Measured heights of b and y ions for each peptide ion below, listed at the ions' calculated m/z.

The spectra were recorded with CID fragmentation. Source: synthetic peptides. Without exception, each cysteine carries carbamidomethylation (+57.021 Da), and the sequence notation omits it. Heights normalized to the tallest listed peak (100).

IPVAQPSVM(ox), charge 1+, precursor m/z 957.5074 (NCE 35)
310.213	1	b3
352.154	2	y3
381.250	2	b4
449.206	100	y4
509.308	53	b5
577.265	8	y5
606.361	3	b6
648.302	8	y6
693.393	6	b7
747.371	2	y7
792.461	62	b8
844.423	8	y8

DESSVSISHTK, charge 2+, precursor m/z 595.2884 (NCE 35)
245.077	26	b2
248.160	9	y2
332.109	10	b3
385.219	12	y3
386.222	12	y7++
419.141	5	b4
429.738	5	y8++
471.712	3	b9++
472.251	48	y4
473.254	62	y9++
518.209	14	b5
522.236	7	b10++
537.775	26	y10++
672.367	100	y6
718.325	3	b7
771.436	29	y7
805.357	5	b8
858.468	29	y8
942.416	10	b9
945.500	34	y9
1043.464	10	b10

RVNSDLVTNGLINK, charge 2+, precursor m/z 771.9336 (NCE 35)
261.156	31	y2
370.220	4	b3
374.240	19	y3
429.756	3	y8++
443.243	2	b8++
457.252	5	b4
486.298	2	y9++
487.324	6	y4
500.265	5	b9++
528.775	60	b10++
543.811	4	y10++
544.345	14	y5
572.279	83	b5
585.317	5	b11++
587.327	2	y11++
641.859	10	b12++
644.349	6	y12++
658.388	21	y6
685.363	33	b6
693.883	3	y13++
698.881	10	b13++
759.436	33	y7
784.431	61	b7
858.504	10	y8
885.479	23	b8
971.588	57	y9
999.522	26	b9
1056.543	53	b10
1086.615	4	y10
1169.627	81	b11
1173.647	3	y11
1282.711	100	b12
1287.690	2	y12
1386.759	2	y13
1396.754	22	b13

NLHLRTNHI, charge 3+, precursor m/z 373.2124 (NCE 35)
132.102	4	y1
183.100	4	b3++
228.134	5	b2
317.693	2	b5++
320.680	8	y5++
365.193	3	b3
377.222	6	y6++
425.238	1	b7++
445.751	100	y7++
478.277	6	b4
484.251	2	y4
493.768	25	b8++
502.293	23	y8++

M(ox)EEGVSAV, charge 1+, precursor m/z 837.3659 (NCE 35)
277.085	9	b2
406.128	18	b3
432.245	4	y5
463.149	14	b4
561.288	19	y6
562.218	78	b5
649.250	38	b6
720.287	100	b7

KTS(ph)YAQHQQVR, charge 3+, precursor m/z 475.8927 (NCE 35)
175.119	12	y1
199.078	3	b3++
201.627	1	y3++
230.150	12	b2
265.656	7	y4++
274.187	10	y2
280.609	3	b4++
316.128	8	b5++
334.185	39	y5++
380.157	16	b6++
397.148	12	b3
398.215	50	y6++
402.246	40	y3
433.733	30	y7++
448.687	30	b7++
512.716	22	b8++
515.265	100	y8++
530.305	65	y4
560.212	1	b4
576.745	10	b9++
598.764	39	y9++
626.280	7	b10++
631.249	12	b5
649.288	36	y10++
667.363	20	y5
759.307	13	b6
795.422	7	y6
896.366	3	b7

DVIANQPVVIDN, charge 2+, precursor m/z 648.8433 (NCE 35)
215.103	4	b2
248.088	28	y2
328.187	13	b3
361.172	53	y3
399.224	9	b4
460.240	37	y4
513.267	20	b5
559.309	7	y5
641.325	32	b6
656.361	49	y6
738.378	2	b7
784.420	27	y7
837.446	41	b8
898.463	15	y8
936.515	100	b9
969.500	18	y9
1049.599	64	b10
1164.626	16	b11

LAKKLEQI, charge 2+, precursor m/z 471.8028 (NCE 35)
185.128	13	b2
260.160	6	y2
313.223	4	b3
342.226	2	b6++
379.742	27	y6++
389.203	13	y3
406.255	46	b7++
415.261	100	y7++
441.318	10	b4
502.287	2	y4
554.402	7	b5
630.382	19	y5
683.445	19	b6
758.477	30	y6
811.504	7	b7
829.514	11	y7

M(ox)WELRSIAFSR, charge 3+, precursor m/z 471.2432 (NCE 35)
175.119	3	y1
240.632	3	y4++
262.151	6	y2
334.122	14	b2
366.679	9	b5++
409.219	26	y3
410.195	23	b6++
418.741	17	y7++
463.165	14	b3
475.283	9	y8++
480.257	100	y4
502.255	11	b8++
539.804	60	y9++
576.249	3	b4
593.341	6	y5
632.844	31	y10++
680.373	6	y6
819.382	9	b6

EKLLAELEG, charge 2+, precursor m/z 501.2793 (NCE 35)
205.082	6	y2
242.660	13	b4++
258.145	2	b2
318.166	11	y3
342.700	2	b6++
371.229	9	b3
399.242	12	b7++
436.758	2	y8++
447.209	25	y4
463.763	100	b8++
484.313	35	b4
518.246	15	y5
555.350	40	b5
684.393	25	b6
744.414	3	y7
797.477	37	b7
926.519	1	b8